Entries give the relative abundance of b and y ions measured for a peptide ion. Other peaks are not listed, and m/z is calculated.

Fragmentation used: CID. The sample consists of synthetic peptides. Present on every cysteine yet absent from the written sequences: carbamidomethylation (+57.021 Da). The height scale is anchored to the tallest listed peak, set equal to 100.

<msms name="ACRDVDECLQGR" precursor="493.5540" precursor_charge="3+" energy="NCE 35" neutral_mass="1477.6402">
<mz_values>175.119 180.603 232.075 232.140 237.145 252.105 301.639 317.160 359.153 360.199 381.682 388.176 423.674 439.195 473.283 503.203 503.689 546.243 560.232 602.271 624.261 624.294 633.314 704.309 717.298 762.356 846.341 877.383 976.452 1006.372 1119.456</mz_values>
<intensity_values>4 5 41 41 10 3 7 26 32 100 16 6 37 15 86 20 20 14 47 17 45 45 49 3 28 16 16 6 1 10 3</intensity_values>
<annotation>"y1" "y3(2+)" "b2" "y2" "y4(2+)" "b4(2+)" "b5(2+)" "y5(2+)" "b6(2+)" "y3" "y6(2+)" "b3" "b7(2+)" "y7(2+)" "y4" "b4" "b8(2+)" "y9(2+)" "b9(2+)" "b5" "b10(2+)" "y10(2+)" "y5" "y11(2+)" "b6" "y6" "b7" "y7" "y8" "b8" "b9"</annotation>
</msms>

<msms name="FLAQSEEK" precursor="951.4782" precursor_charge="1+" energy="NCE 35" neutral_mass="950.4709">
<mz_values>276.155 332.197 405.198 460.255 492.230 547.287 620.289 676.330 691.326 804.410 805.373</mz_values>
<intensity_values>3 6 7 15 48 10 22 16 100 6 37</intensity_values>
<annotation>"y2" "b3" "y3" "b4" "y4" "b5" "y5" "b6" "y6" "y7" "b7"</annotation>
</msms>

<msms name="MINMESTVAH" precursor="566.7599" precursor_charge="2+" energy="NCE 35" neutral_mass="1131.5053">
<mz_values>227.114 245.132 322.156 326.182 359.175 387.676 427.230 444.698 490.215 501.240 514.262 619.258 643.305 706.290 774.345 807.338 888.388 906.406 977.443 1001.472</mz_values>
<intensity_values>3 17 1 4 20 1 8 11 8 8 34 10 33 3 23 1 100 1 2 5</intensity_values>
<annotation>"y2" "b2" "y6(2+)" "y3" "b3" "y7(2+)" "y4" "y8(2+)" "b4" "y9(2+)" "y5" "b5" "y6" "b6" "y7" "b7" "y8" "b8" "b9" "y9"</annotation>
</msms>

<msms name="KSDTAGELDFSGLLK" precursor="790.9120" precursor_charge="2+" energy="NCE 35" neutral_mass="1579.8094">
<mz_values>260.197 331.161 345.159 373.281 390.219 430.302 432.209 459.214 503.246 511.282 517.334 560.267 575.311 576.264 604.775 661.317 664.403 683.348 689.310 717.859 726.864 779.430 802.394 892.514 917.421 1021.556 1064.490 1078.578 1149.615 1151.521 1208.543 1250.663 1321.627 1365.690 1434.711 1452.722</mz_values>
<intensity_values>11 20 6 10 7 31 10 17 17 5 15 9 18 11 10 28 80 51 32 30 54 47 13 49 74 74 12 100 36 14 27 47 56 25 65 57</intensity_values>
<annotation>"y2" "b3" "b7(2+)" "y3" "y7(2+)" "y4" "b4" "b9(2+)" "b5" "y9(2+)" "y5" "b6" "y11(2+)" "b11(2+)" "b12(2+)" "b13(2+)" "y6" "y13(2+)" "b7" "b14(2+)" "y14(2+)" "y7" "b8" "y8" "b9" "y9" "b10" "y10" "y11" "b11" "b12" "y12" "b13" "y13" "b14" "y14"</annotation>
</msms>

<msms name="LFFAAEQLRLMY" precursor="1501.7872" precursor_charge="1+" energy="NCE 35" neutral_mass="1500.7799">
<mz_values>479.265 550.302 582.307 679.345 695.391 807.404 823.449 920.488 952.492 1023.529 1076.589 1094.566 1189.673 1241.635 1320.713 1388.703</mz_values>
<intensity_values>1 5 6 11 7 21 79 16 9 10 100 24 28 27 81 6</intensity_values>
<annotation>"b4" "b5" "y4" "b6" "y5" "b7" "y6" "b8" "y7" "y8" "b9" "y9" "b10" "y10" "b11" "y11"</annotation>
</msms>

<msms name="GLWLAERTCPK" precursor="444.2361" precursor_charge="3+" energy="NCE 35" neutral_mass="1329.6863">
<mz_values>147.113 171.113 244.166 253.126 331.176 357.192 395.697 404.196 413.732 431.216 464.256 470.276 487.758 505.244 541.313 544.271 580.798 592.798 661.345 670.356 790.388 861.425 927.505 1087.535</mz_values>
<intensity_values>1 5 1 1 1 2 1 1 1 7 1 1 12 1 1 1 100 1 1 1 1 1 1 1</intensity_values>
<annotation>"y1" "b2" "y2" "y4(2+)" "y5(2+)" "b3" "y6(2+)" "y3" "b7(2+)" "y7(2+)" "b8(2+)" "b4" "y8(2+)" "y4" "b5" "b9(2+)" "y9(2+)" "b10(2+)" "y5" "b6" "y6" "y7" "b8" "b9"</annotation>
</msms>

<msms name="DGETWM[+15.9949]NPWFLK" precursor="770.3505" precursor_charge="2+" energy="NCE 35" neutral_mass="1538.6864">
<mz_values>260.197 302.098 403.146 407.265 476.241 569.281 589.225 593.345 619.805 684.326 690.397 712.837 736.261 804.440 850.304 947.356 951.476 1133.436 1137.555 1238.603 1280.504 1367.645 1393.588</mz_values>
<intensity_values>22 8 18 41 1 18 14 11 65 13 91 19 42 100 24 19 99 28 62 32 32 1 36</intensity_values>
<annotation>"y2" "b3" "b4" "y3" "y7(2+)" "y8(2+)" "b5" "y4" "y9(2+)" "y10(2+)" "y5" "y11(2+)" "b6" "y6" "b7" "b8" "y7" "b9" "y8" "y9" "b10" "y10" "b11"</annotation>
</msms>

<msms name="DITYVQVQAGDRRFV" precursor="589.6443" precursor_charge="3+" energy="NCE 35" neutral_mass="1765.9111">
<mz_values>211.132 229.118 265.155 289.182 330.166 346.696 375.206 410.725 421.256 493.229 524.288 577.357 588.318 637.852 692.384 719.383 720.356 749.405 751.889 769.907 819.425 820.442 825.423 947.483 948.501 1018.520 1047.569 1075.542 1175.628 1190.569</mz_values>
<intensity_values>1 4 1 1 3 1 1 1 1 1 5 2 1 21 1 22 7 1 1 100 1 1 1 1 1 1 1 1 1 1</intensity_values>
<annotation>"y3(2+)" "b2" "y2" "y4(2+)" "b3" "y5(2+)" "y6(2+)" "y7(2+)" "y3" "b4" "y9(2+)" "y4" "y10(2+)" "y11(2+)" "y5" "y12(2+)" "b6" "y6" "b13(2+)" "y13(2+)" "b7" "y7" "b14(2+)" "b8" "y8" "b9" "y9" "b10" "y10" "b11"</annotation>
</msms>

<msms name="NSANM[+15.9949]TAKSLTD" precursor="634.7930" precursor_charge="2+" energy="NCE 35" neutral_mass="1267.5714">
<mz_values>202.082 235.092 273.119 348.177 368.198 387.162 435.209 441.715 461.208 498.737 517.750 534.198 534.255 563.304 568.274 577.772 706.282 735.388 834.377 882.424 921.409 996.467 1034.494 1067.504 1135.541 1154.536</mz_values>
<intensity_values>4 38 6 2 1 3 7 1 7 4 16 22 22 17 88 12 16 14 20 8 9 18 100 6 1 1</intensity_values>
<annotation>"b2" "y2" "b3" "y3" "y7(2+)" "b4" "y4" "y8(2+)" "b9(2+)" "y9(2+)" "b10(2+)" "b5" "y10(2+)" "y5" "b11(2+)" "y11(2+)" "b7" "y7" "b8" "y8" "b9" "y9" "b10" "y10" "b11" "y11"</annotation>
</msms>

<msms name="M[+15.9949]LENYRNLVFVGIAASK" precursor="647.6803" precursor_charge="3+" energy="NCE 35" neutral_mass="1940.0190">
<mz_values>234.145 245.155 261.127 305.182 323.200 376.219 390.169 396.734 412.192 446.269 469.213 489.303 502.811 504.212 525.755 546.325 575.290 637.883 667.276 698.358 719.414 726.869 776.436 783.411 792.461 818.929 823.377 840.957 854.448 891.530 897.499 897.964 937.420 1050.504 1118.657 1149.572 1296.641 1395.709 1437.821</mz_values>
<intensity_values>4 1 6 6 3 6 5 8 4 3 7 10 7 4 46 64 94 8 3 51 7 7 12 8 100 13 4 24 10 21 11 11 4 12 1 12 1 1 1</intensity_values>
<annotation>"y2" "y5(2+)" "b2" "y3" "y7(2+)" "y4" "b3" "y8(2+)" "b6(2+)" "y9(2+)" "b7(2+)" "y5" "y10(2+)" "b4" "b8(2+)" "y6" "b9(2+)" "y12(2+)" "b5" "b11(2+)" "y13(2+)" "b12(2+)" "y14(2+)" "b13(2+)" "y8" "b14(2+)" "b6" "y15(2+)" "b15(2+)" "y9" "y16(2+)" "b16(2+)" "b7" "b8" "y11" "b9" "b10" "b11" "y13"</annotation>
</msms>

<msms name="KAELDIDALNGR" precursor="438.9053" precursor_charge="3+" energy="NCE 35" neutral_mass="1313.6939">
<mz_values>165.095 175.119 200.139 221.637 230.137 232.140 265.656 279.150 323.169 329.182 335.692 346.183 379.711 393.206 428.724 442.266 459.267 485.266 493.767 530.305 542.288 557.293 558.288 570.798 593.807 645.331 670.377 758.416 785.404 856.441 969.525</mz_values>
<intensity_values>1 2 1 1 15 10 23 2 25 8 6 100 6 26 69 1 45 68 3 15 15 33 34 1 7 12 21 1 28 30 1</intensity_values>
<annotation>"b3(2+)" "y1" "b2" "b4(2+)" "y4(2+)" "y2" "y5(2+)" "b5(2+)" "y6(2+)" "b3" "b6(2+)" "y3" "y7(2+)" "b7(2+)" "b8(2+)" "b4" "y4" "b9(2+)" "y9(2+)" "y5" "b10(2+)" "b5" "y10(2+)" "b11(2+)" "y11(2+)" "y6" "b6" "y7" "b7" "b8" "b9"</annotation>
</msms>

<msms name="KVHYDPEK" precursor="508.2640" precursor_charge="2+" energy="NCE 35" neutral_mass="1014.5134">
<mz_values>147.113 228.171 365.230 373.208 394.682 435.211 444.217 488.235 528.293 643.320 651.298 788.357 869.415 887.426</mz_values>
<intensity_values>2 4 7 83 23 7 16 27 8 100 11 21 9 5</intensity_values>
<annotation>"y1" "b2" "b3" "y3" "y6(2+)" "b7(2+)" "y7(2+)" "y4" "b4" "b5" "y5" "y6" "b7" "y7"</annotation>
</msms>

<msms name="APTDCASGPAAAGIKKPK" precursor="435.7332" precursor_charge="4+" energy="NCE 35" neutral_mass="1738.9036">
<mz_values>147.113 167.457 169.097 205.151 224.159 244.166 270.145 271.517 295.196 307.223 327.547 335.734 346.554 372.261 375.564 385.172 406.771 442.290 452.587 490.816 490.929 499.589 500.355 519.327 524.612 531.940 545.202 556.963 562.843 598.362 613.440 616.240 670.461 678.377 703.272 741.498 760.293 786.414 797.406 857.346 883.572</mz_values>
<intensity_values>4 1 3 1 1 5 3 2 3 3 41 4 20 16 25 7 14 5 3 73 73 4 5 68 31 18 33 7 100 4 3 22 2 1 4 1 7 1 1 1 1</intensity_values>
<annotation>"y1" "y4(3+)" "b2" "y5(3+)" "y6(3+)" "y2" "b3" "y8(3+)" "y9(3+)" "y5(2+)" "y10(3+)" "y6(2+)" "y11(3+)" "y3" "y12(3+)" "b4" "y8(2+)" "y9(2+)" "y14(3+)" "y10(2+)" "y15(3+)" "b16(3+)" "y4" "y11(2+)" "y16(3+)" "b17(3+)" "b5" "y17(3+)" "y12(2+)" "y13(2+)" "y5" "b6" "y6" "y14(2+)" "b7" "y7" "b8" "y16(2+)" "b17(2+)" "b9" "y9"</annotation>
</msms>

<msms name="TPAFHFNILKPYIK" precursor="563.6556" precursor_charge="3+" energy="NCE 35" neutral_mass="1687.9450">
<mz_values>199.108 212.134 260.197 260.660 270.145 277.640 324.708 381.250 408.195 417.213 423.260 437.792 464.737 494.813 520.313 521.279 554.272 568.347 633.853 636.877 648.408 701.341 710.411 715.385 745.930 761.492 771.927 794.456 815.383 874.576 928.468 988.619 1041.552 1135.687 1169.647 1272.746 1429.763</mz_values>
<intensity_values>6 1 2 2 5 1 1 2 8 4 1 2 6 4 24 10 7 4 1 24 14 4 70 5 100 18 21 25 4 4 5 4 9 2 1 1 1</intensity_values>
<annotation>"b2" "y3(2+)" "y2" "y4(2+)" "b3" "b5(2+)" "y5(2+)" "y6(2+)" "b7(2+)" "b4" "y3" "y7(2+)" "b8(2+)" "y8(2+)" "y4" "b9(2+)" "b5" "y9(2+)" "b11(2+)" "y10(2+)" "y5" "b6" "y11(2+)" "b12(2+)" "y12(2+)" "y6" "b13(2+)" "y13(2+)" "b7" "y7" "b8" "y8" "b9" "y9" "b10" "y10" "b12"</annotation>
</msms>